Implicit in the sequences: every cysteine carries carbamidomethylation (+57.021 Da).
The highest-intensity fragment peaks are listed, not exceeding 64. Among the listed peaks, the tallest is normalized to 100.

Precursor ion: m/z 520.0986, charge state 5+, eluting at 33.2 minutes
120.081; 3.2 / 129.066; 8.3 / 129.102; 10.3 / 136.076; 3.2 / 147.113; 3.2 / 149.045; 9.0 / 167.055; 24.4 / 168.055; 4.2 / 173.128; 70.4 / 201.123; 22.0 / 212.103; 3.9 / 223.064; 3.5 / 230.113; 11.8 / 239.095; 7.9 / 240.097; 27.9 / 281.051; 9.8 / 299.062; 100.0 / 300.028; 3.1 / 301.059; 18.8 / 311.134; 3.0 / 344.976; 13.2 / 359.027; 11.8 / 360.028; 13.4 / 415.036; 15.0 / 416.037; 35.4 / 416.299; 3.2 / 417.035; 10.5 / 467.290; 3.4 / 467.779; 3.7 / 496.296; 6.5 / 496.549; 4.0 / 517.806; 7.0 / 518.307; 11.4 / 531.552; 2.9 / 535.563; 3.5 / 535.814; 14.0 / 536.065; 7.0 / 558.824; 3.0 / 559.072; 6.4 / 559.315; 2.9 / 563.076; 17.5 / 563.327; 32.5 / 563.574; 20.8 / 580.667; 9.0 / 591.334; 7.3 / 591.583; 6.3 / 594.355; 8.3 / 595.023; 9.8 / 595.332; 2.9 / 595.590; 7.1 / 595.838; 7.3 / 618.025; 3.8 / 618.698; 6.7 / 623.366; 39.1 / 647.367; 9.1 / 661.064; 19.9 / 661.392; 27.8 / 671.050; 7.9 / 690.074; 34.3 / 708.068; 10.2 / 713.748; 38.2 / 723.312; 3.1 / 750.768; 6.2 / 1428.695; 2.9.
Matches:
1) SLEQASLSPLGDRRPSTKKELRK: 90%
Modified residues: none
Molecular formula: C110H194N36O36
Calculated mass: 2595.4456 Da
Precursor error: +4.2 ppm
Intensity explained: 29%
Precursor neutral mass: 2595.457 Da
Stretches of unproven order: S1-L2, E3-Q4, P9-E20, L21-R22
Fragment annotation: 129.102: y1-18 | 147.113: y1 | 173.128: a2 | 201.123: b2 | 416.299: y3 | 594.355: y15(3+) | 623.366: y16(3+) | 661.064: y17(3+) | 690.074: y18(3+) | 713.748: y19(3+)

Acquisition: Sampled organism(s): Homo sapiens. The peptides result from digestion with trypsin. Which fragmentation method? HCD.